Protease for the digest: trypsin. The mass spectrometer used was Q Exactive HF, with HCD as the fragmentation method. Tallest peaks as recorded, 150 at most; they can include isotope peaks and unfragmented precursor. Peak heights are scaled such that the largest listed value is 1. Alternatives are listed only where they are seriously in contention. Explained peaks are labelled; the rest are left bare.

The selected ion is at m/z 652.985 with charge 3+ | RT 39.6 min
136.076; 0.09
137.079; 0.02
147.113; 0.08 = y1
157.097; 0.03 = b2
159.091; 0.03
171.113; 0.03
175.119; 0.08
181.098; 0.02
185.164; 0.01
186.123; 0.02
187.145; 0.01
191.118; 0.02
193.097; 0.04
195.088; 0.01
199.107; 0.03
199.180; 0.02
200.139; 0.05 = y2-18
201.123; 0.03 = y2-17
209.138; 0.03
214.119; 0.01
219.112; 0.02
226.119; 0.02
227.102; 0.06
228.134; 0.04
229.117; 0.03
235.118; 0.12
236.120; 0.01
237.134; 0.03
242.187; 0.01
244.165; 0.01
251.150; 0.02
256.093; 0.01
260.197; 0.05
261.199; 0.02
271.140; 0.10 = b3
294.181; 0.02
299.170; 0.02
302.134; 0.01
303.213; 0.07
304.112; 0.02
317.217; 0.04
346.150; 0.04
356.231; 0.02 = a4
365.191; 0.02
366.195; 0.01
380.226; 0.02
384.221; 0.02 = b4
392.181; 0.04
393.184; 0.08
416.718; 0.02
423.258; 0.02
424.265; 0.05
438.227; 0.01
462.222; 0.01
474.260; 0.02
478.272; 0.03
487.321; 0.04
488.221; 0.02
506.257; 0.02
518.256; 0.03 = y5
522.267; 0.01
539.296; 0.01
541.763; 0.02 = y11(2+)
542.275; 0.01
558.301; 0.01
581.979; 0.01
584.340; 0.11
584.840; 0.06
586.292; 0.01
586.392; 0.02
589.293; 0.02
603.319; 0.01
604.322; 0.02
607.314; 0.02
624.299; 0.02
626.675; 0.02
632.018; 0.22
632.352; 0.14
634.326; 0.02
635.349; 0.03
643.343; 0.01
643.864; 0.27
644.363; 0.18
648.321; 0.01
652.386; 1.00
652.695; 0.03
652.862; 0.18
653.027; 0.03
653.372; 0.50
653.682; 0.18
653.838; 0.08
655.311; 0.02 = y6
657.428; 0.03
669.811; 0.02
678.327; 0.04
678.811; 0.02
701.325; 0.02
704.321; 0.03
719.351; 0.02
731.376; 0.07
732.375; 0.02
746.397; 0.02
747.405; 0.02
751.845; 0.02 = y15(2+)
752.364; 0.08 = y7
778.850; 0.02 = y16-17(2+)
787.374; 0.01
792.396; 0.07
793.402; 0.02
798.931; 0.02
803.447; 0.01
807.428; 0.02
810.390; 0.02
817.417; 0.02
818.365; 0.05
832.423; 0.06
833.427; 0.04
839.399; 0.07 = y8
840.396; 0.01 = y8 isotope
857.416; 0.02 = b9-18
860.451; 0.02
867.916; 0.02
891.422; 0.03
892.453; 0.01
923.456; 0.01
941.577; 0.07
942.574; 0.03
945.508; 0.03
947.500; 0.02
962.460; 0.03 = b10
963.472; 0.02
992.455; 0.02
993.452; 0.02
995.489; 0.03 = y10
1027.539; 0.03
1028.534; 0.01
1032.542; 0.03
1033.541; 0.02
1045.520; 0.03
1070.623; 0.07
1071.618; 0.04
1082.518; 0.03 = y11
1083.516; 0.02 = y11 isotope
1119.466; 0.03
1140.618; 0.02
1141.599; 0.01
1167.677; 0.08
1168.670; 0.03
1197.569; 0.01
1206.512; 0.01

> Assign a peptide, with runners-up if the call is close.
GVNIAFGTDSGVSPHGENAK [confident]
Likely also present: HPEGNIAVGLGLK [z=2] - 235.118 [b2], 260.197 [y2], 317.217 [y3], 487.321 [y5], 586.392 [y6], 657.428 [y7], 941.577 [y10], 1070.623 [y11], 1167.677 [y12]